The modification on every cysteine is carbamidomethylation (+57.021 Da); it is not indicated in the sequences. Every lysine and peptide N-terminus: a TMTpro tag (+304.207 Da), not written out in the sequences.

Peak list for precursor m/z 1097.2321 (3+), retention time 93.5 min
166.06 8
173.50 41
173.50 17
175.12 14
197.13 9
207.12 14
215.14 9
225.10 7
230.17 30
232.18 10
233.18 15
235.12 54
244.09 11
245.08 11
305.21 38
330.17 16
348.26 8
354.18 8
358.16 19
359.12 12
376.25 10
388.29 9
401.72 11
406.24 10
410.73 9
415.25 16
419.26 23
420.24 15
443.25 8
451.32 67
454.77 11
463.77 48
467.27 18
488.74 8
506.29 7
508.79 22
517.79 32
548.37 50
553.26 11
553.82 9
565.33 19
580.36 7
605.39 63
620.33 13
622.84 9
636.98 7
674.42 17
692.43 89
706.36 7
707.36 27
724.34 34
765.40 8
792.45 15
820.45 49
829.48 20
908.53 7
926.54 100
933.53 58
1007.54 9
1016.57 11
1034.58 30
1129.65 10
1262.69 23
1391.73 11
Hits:
- NSNSLLTLDELIDQDDCIPHSGPK | 99%
Mass error: -1.5 ppm | Explained intensity: 71% | Measured neutral mass: 3288.674 Da
Marked peaks:
internal-LT-H2O	197.13
internal-PH-CO	207.12
internal-LT	215.14
internal-HS	225.10
internal-PH	235.12
internal-DQ	244.09
internal-DE	245.08
cleaved tag	305.21
internal-TLD	330.17
internal-LDE	358.16
internal-DQD	359.12
y5-H2O^2	406.24
y5^2	415.25
b1	419.26
internal-LTLD	443.25
y1	451.32
y6-H2O^2	454.77
y6^2	463.77
b2	506.29
y2	548.37
y3	605.39
b3	620.33
y4-H2O	674.42
y4	692.43
b4	707.36
a5	792.45
b5	820.45
y5	829.48
y6-H2O	908.53
y6	926.54
b6	933.53
b7-H2O	1016.57
b7	1034.58
b8-H2O	1129.65
b9	1262.69
b10	1391.73

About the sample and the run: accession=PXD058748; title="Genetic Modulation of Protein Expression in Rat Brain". organism=Rattus norvegicus. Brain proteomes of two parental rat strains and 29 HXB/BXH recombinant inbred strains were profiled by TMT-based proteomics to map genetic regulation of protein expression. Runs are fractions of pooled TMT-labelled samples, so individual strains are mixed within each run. Experimental condition: material: whole brain. Digestion enzyme: trypsin. Note that the data were acquired on Orbitrap Fusion with HCD fragmentation.